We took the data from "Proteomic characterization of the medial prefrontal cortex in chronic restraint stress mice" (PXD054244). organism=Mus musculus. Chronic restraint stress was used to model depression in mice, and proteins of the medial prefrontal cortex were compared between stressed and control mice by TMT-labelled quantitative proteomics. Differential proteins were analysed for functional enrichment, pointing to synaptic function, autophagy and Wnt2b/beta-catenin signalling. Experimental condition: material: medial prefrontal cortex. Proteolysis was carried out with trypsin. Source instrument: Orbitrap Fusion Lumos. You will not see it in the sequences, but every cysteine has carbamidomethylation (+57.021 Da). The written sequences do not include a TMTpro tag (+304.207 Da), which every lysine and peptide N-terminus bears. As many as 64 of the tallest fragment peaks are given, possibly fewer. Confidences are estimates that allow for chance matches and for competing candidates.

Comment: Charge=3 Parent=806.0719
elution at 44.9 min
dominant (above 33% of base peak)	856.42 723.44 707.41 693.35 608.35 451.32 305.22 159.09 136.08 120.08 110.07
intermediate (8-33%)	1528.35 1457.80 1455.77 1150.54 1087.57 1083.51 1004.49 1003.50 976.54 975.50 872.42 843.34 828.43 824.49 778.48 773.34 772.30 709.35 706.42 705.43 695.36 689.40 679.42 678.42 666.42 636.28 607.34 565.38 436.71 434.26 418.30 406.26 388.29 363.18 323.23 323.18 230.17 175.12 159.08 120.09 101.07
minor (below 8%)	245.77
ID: EMQYFM(+15.99)QQWTGTNK (prob. 0.95)
Formula: C95[13C]14H164N22[15N]4O31S2 | Precursor mass error: +3.7 ppm | Share of listed intensity explained: 49% | Bonds covered: 9 of 13 | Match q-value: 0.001 | From protein: Microtubule-associated protein 1B (Map1b, P14873) | Position in protein: 433-446 | Species: Mus musculus | Neutral mass: 2415.194 Da | Residues the ladder does not order: M2-Q3, Q7-W9, T12-N13
Ion assignments: imm. Q 101.07; imm. F 120.08; imm. Y 136.08; internal-TG 159.08; imm. W 159.09; tag ion 305.22; a1 406.26; b1 434.26; y1 451.32; y3 666.42; b3 693.35; y4-H2O 705.43; y4-NH3 706.42; y4 723.44; y5 824.49; a4 828.43; b4 856.42; a5 975.50; b5 1003.50; b6 1150.54